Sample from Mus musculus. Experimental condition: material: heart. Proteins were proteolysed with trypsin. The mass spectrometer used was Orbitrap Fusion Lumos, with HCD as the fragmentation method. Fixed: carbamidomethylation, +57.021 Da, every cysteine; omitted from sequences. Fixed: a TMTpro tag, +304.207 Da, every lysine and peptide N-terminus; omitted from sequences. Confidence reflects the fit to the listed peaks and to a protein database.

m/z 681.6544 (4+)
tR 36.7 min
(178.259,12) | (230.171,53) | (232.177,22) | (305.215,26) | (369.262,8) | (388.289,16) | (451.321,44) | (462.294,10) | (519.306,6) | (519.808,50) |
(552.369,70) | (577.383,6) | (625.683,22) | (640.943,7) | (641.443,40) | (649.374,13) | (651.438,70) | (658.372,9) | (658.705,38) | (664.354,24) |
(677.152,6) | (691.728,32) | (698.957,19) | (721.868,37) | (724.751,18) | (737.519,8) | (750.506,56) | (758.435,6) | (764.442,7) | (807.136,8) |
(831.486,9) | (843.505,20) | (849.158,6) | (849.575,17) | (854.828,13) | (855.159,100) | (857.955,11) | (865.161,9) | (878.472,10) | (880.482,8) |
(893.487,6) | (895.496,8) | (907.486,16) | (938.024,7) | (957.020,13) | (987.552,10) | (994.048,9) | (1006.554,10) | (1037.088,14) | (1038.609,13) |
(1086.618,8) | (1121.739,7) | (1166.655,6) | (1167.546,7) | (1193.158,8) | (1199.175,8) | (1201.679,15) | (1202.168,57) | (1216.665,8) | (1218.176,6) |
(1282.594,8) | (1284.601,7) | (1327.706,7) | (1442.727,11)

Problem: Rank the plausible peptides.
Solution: {"KGEDSSDDKVVVTK": 0.99}

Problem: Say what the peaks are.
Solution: 305.215 -> tag ion | 369.262 -> b1(2+) | 451.321 -> y1 | 462.294 -> b3(2+) | 519.808 -> b4(2+) | 552.369 -> y2 | 625.683 -> b9(3+) | 641.443 -> y6(2+) | 651.438 -> y3 | 658.705 -> b10(3+) | 664.354 -> b7(2+) | 677.152 -> p-18(4+) | 691.728 -> b11(3+) | 698.957 -> y7(2+) | 721.868 -> b8(2+) | 724.751 -> b12(3+) | 737.519 -> b1 | 750.506 -> y4 | 758.435 -> b13(3+) | 843.505 -> y10(2+) | 849.575 -> y5 | 938.024 -> b9(2+) | 957.020 -> y12-17(2+) | 987.552 -> b10(2+) | 994.048 -> y13(2+) | 1037.088 -> b11(2+) | 1038.609 -> b4 | 1086.618 -> b12(2+) | 1327.706 -> b7 | 1442.727 -> b8

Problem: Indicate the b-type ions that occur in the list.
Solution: b1, b3, b4, b7, b8, b9, b10, b11, b12 and b13.